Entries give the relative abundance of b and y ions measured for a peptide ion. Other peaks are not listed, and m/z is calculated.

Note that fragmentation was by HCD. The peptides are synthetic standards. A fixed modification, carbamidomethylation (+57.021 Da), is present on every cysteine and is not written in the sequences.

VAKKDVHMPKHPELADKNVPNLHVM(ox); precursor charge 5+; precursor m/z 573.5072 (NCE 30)
1) 166.0532 [25] <y1>
2) 171.1128 [9] <b2>
3) 265.1216 [14] <y2>
4) 299.2078 [2] <b3>
5) 363.6838 [47] <y6^2>
6) 389.7321 [15] <b7^2>
7) 402.1806 [10] <y3>
8) 413.2180 [3] <y7^2>
9) 424.5729 [3] <b11^3>
10) 427.3027 [3] <b4>
11) 455.2524 [22] <b8^2>
12) 456.9238 [2] <b12^3>
13) 499.9380 [13] <b13^3>
14) 503.7787 [4] <b9^2>
15) 515.2646 [6] <y4>
16) 531.6082 [28] <y14^3>
17) 534.2869 [3] <y9^2>
18) 537.6327 [3] <b14^3>
19) 542.3297 [26] <b5>
20) 561.3117 [23] <b15^3>
21) 567.8262 [7] <b10^2>
22) 577.2945 [5] <y15^3>
23) 591.8004 [2] <y10^2>
24) 599.6541 [9] <b16^3>
25) 629.3076 [10] <y5>
26) 636.3557 [17] <b11^2>
27) 642.3524 [25] <b17^3>
28) 652.3438 [12] <y17^3>
29) 680.3667 [18] <b18^3>
30) 683.8610 [9] <y12^2>
31) 684.8821 [3] <b12^2>
32) 696.0239 [6] <y18^3>
33) 713.3895 [5] <b19^3>
34) 726.3604 [100] <y6>
35) 748.3823 [4] <y13^2>
36) 749.4034 [3] <b13^2>
37) 778.4570 [4] <b7>
38) 783.7547 [1] <b21^3>
39) 796.9087 [9] <y14^2>
40) 805.9454 [2] <b14^2>
41) 813.0754 [2] <y21^3>
42) 821.4494 [4] <b22^3>
43) 825.4287 [6] <y7>
44) 841.4640 [3] <b15^2>
45) 865.4382 [2] <y15^2>
46) 898.9774 [5] <b16^2>
47) 909.4975 [4] <b8>
48) 939.4717 [2] <y8>
49) 963.0249 [2] <b17^2>
50) 1134.6453 [2] <b10>

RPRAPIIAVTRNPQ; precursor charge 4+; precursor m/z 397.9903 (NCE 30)
1) 147.0764 [25] <y1>
2) 244.1292 [18] <y2>
3) 289.6797 [4] <b5^2>
4) 346.2217 [57] <b6^2>
5) 358.1721 [3] <y3>
6) 402.7638 [63] <b7^2>
7) 411.2630 [25] <b11^3>
8) 438.2823 [100] <b8^2>
9) 449.2773 [60] <b12^3>
10) 481.6283 [8] <b13^3>
11) 487.8165 [10] <b9^2>
12) 514.2732 [8] <y4>
13) 615.3209 [40] <y5>
14) 691.4362 [4] <b6>
15) 714.3893 [7] <y6>
16) 785.4265 [7] <y7>

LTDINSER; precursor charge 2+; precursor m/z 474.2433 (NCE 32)
1) 175.1190 [11] <y1>
2) 215.1390 [12] <b2>
3) 330.1660 [9] <b3>
4) 391.1936 [7] <y3>
5) 417.7012 [1] <y7^2>
6) 505.2365 [32] <y4>
7) 618.3206 [39] <y5>
8) 733.3475 [100] <y6>
9) 834.3952 [58] <y7>